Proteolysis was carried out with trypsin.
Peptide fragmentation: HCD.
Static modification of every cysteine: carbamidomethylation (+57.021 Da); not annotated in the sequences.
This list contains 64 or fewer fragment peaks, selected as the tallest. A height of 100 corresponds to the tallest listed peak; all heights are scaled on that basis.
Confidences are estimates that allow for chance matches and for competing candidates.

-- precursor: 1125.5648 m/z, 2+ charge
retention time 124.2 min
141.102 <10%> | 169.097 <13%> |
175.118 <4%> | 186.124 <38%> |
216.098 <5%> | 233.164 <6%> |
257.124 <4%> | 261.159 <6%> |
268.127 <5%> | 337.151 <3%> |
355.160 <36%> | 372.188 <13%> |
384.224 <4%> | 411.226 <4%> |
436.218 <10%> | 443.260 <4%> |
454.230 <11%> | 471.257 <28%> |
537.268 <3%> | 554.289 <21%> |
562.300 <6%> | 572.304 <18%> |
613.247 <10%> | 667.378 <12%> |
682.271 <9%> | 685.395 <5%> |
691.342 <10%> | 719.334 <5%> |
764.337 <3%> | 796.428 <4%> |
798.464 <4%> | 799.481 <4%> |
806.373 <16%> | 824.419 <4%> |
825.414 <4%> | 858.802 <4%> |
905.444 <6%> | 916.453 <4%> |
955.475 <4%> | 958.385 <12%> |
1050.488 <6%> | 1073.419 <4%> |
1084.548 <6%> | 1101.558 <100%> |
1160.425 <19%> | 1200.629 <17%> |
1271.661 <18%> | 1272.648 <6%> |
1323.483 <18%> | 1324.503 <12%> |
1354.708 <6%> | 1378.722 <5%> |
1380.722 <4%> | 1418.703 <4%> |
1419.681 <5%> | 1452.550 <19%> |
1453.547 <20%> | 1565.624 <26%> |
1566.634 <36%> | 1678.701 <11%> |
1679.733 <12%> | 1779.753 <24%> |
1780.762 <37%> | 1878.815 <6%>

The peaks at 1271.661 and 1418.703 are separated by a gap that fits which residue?
The residue mass of methionine (M) with oxidation is 147.035, which matches the gap of 147.042.

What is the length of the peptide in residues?
Residues: 20.

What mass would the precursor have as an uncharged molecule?
The expression (m/z − 1.00728) × 2 evaluates to 2249.115 Da.

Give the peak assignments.
ion	m/z
y5	562.300
y6	691.342
y7	806.373
y8	905.444
y10	1101.558
y11	1200.629
y12	1271.661
y13	1418.703
b2	261.159
b6	719.334
b9	1050.488
y13-CH4SO	1354.708
a2	233.164
int. PVVD	411.226

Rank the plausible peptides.
IFSQQDLM[+15.9949]AVPVVDENGIMK
Chance of being right: 99%
Next best: -

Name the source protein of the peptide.
Magnesium transporter MgtE (B9G79_06530, A0A1Z3N725, Bdellovibrio bacteriovorus), residues 207 to 226 (shared; other genes: 1).

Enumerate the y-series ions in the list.
y5, y6, y7, y8, y10, y11, y12 and y13.